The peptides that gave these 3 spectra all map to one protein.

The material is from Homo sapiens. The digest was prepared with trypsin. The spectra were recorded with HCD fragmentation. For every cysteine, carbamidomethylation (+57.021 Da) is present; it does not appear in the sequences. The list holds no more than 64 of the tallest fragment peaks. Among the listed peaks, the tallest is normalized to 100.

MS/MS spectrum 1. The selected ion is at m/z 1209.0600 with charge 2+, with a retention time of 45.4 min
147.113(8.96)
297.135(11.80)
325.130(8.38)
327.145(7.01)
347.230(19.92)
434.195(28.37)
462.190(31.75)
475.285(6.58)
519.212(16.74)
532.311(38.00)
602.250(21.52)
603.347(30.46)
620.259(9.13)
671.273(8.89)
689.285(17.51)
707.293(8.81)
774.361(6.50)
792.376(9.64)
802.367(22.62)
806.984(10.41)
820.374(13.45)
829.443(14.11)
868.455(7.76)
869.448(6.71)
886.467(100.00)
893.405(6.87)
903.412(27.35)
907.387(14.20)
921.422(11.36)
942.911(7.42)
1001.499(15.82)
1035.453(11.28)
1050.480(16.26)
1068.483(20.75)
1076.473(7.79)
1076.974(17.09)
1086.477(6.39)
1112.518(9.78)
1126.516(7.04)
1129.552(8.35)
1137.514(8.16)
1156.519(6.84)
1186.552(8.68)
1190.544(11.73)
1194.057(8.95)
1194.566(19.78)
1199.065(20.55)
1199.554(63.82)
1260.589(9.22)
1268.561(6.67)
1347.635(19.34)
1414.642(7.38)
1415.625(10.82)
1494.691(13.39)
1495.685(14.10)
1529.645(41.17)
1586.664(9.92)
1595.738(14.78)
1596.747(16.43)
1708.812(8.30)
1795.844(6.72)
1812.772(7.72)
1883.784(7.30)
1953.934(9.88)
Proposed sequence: [Acetyl]-HFHGTSLTFSMQDGPEAGQTVK 0.90
Assignments:
886.467 → y(9)
532.311 → y(5)
603.347 → y(6)
347.230 → y(3)
1347.635 → y(13)
1596.747 → y(15) isotope
1001.499 → y(10)
1595.738 → y(15)
829.443 → y(8)
1495.685 → y(14) isotope
1494.691 → y(14)
1953.934 → y(19)
1112.518 → y(11)-NH3
1260.589 → y(12)
147.113 → y(1)
1129.552 → y(11)
1708.812 → y(16)
868.455 → y(9)-H2O
327.145 → b(2)
1795.844 → y(17)
869.448 → y(9)-NH3
475.285 → y(4)
1086.477 → b(20)^2+

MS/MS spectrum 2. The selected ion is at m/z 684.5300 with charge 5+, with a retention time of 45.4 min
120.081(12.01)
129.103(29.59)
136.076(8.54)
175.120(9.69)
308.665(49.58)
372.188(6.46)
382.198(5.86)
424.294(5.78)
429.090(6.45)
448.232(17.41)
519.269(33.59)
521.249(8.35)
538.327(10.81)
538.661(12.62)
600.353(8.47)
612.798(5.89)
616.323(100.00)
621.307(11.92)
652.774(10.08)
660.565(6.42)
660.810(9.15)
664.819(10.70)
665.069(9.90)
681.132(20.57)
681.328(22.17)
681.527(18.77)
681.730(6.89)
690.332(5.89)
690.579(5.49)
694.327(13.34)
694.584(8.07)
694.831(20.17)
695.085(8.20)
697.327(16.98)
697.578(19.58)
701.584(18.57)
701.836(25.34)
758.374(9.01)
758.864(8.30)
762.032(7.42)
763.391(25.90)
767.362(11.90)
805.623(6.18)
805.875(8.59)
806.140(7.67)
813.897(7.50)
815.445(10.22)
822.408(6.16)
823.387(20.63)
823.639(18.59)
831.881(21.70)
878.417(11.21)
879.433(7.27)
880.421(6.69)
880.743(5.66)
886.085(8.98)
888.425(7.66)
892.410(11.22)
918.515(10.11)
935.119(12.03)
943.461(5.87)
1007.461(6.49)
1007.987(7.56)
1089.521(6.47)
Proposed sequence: KAGDFHRNDSIYEELQKHDKEDFPASWR 0.99
Assignments:
616.323 → y(5)
308.665 → y(5)^2+
519.269 → y(4)
763.391 → y(6)
681.328 → prec-NH3^5+ isotope
831.881 → b(14)^2+
681.132 → prec-NH3^5+
694.831 → y(11)^2+ isotope
681.527 → prec-NH3^5+ 2nd isotope
448.232 → y(3)
694.327 → y(11)^2+
935.119 → b(23)^3+
120.081 → Imm-F
621.307 → b(11)^2+
767.362 → b(13)^2+
878.417 → y(7)
175.120 → y(1)
758.374 → y(12)^2+
886.085 → b(22)^3+
136.076 → Imm-Y
521.249 → b(9)^2+
888.425 → b(15)^2+
1007.987 → y(16)^2+
813.897 → y(13)-NH3^2+
762.032 → b(19)^3+
681.730 → prec-NH3^5+ 3rd isotope
1007.461 → y(8)
1089.521 → y(17)^2+
372.188 → b(4)
822.408 → y(13)^2+
612.798 → b(11)-NH3^2+
943.461 → y(15)^2+
382.198 → y(6)^2+

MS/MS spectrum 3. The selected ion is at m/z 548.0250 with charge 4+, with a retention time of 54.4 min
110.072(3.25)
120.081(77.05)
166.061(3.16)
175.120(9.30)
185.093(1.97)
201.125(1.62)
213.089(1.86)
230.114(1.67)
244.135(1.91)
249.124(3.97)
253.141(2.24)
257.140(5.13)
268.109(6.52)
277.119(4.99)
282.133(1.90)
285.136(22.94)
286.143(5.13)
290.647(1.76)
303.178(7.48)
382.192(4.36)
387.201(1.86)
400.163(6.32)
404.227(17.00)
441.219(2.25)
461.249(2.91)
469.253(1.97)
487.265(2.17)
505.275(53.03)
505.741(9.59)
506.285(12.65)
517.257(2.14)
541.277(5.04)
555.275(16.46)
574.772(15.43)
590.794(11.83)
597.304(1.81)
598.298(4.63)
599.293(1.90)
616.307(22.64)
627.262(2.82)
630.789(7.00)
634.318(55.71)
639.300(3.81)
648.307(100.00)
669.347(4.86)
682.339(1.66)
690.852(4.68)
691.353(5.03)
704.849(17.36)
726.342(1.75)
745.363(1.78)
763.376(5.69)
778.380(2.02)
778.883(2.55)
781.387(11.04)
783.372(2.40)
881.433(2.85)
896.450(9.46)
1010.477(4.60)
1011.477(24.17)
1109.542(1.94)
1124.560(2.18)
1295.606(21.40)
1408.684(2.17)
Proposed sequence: FHDLRPDEVADLFQ[Deamidated]TTQR 0.99
Assignments:
648.307 → b(11)^2+
120.081 → Imm-F
634.318 → y(5)
505.275 → y(4)
285.136 → b(2)
616.307 → y(5)-H2O
1295.606 → b(11)
704.849 → b(12)^2+
404.227 → y(3)
555.275 → b(9)^2+
590.794 → b(10)^2+
781.387 → y(6)
505.741 → b(8)^2+
175.120 → y(1)
303.178 → y(2)
400.163 → b(3)
763.376 → y(6)-H2O
257.140 → a(2)
286.143 → internal-VAD
277.119 → internal-FQ[Deamidated]
669.347 → b(5)
1010.477 → b(8)
382.192 → y(6)-H2O^2+
249.124 → internal-FQ[Deamidated]-CO
639.300 → b(11)-H2O^2+
110.072 → Imm-H
881.433 → b(7)
627.262 → internal-PDEVAD
778.883 → b(13)^2+ isotope
441.219 → b(7)^2+
253.141 → y(4)^2+
1408.684 → b(12)
487.265 → y(4)-H2O
778.380 → b(13)^2+
185.093 → internal-PD-CO
1109.542 → b(9)
244.135 → y(4)-H2O^2+
213.089 → internal-PD
387.201 → y(3)-NH3
597.304 → y(15)^3+
230.114 → internal-TQ

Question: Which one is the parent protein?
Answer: Bis(5'-adenosyl)-triphosphatase (FHIT, P49789).

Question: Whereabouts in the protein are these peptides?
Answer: FHDLRPDEVADLFQTTQR (47-64), HFHGTSLTFSMQDGPEAGQTVK (72-93), KAGDFHRNDSIYEELQKHDKEDFPASWR (103-130).

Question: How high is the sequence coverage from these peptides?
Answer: The protein has 147 residues and they cover 68 of them (46%).